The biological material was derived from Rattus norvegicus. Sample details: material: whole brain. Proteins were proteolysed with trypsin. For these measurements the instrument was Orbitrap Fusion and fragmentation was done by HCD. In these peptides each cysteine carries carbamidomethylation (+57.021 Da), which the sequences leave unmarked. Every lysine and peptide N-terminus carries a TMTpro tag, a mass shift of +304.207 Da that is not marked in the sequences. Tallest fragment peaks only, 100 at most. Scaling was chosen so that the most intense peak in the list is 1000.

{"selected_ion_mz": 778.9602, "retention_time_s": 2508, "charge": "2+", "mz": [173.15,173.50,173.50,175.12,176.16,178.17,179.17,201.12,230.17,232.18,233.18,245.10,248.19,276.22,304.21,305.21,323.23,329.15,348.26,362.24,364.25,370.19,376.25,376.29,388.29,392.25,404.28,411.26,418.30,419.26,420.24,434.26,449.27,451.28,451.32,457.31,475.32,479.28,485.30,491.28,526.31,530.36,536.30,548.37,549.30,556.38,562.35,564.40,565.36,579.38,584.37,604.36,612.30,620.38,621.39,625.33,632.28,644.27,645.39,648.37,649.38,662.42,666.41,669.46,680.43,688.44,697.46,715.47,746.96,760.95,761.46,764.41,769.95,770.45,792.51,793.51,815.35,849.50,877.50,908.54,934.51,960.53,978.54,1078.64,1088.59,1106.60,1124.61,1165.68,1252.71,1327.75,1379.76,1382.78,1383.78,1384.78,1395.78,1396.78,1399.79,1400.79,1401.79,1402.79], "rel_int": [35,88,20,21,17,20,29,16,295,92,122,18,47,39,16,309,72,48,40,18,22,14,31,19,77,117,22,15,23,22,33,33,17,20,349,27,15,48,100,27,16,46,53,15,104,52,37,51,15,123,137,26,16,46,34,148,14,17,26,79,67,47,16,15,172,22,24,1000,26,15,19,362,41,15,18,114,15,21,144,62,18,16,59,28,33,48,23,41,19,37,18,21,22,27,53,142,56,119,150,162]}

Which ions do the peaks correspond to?
tag ion (305.21); a1 (364.25); b1 (392.25); a2 (451.28); y1 (451.32); b2 (479.28); b3 (536.30); y2-NH3 (562.35); y2 (579.38); a4 (621.39); b4 (649.38); y3-H2O (662.42); y3 (680.43); b5 (764.41); parent-H2O^2 (769.95); parent-NH3^2 (770.45); y4 (793.51); a6 (849.50); b6 (877.50); y5 (908.54); b7-H2O (960.53); b7 (978.54); y7 (1078.64); b8-H2O (1088.59); b8 (1106.60); y8 (1165.68)

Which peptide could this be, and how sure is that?
SSGLDITQK
ID confidence: almost certain

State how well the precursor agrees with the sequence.
Using the theoretical m/z of 778.9606, one obtains an error of -0.5 ppm.

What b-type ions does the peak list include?
b1, b2, b3, b4, b5, b6, b7 and b8.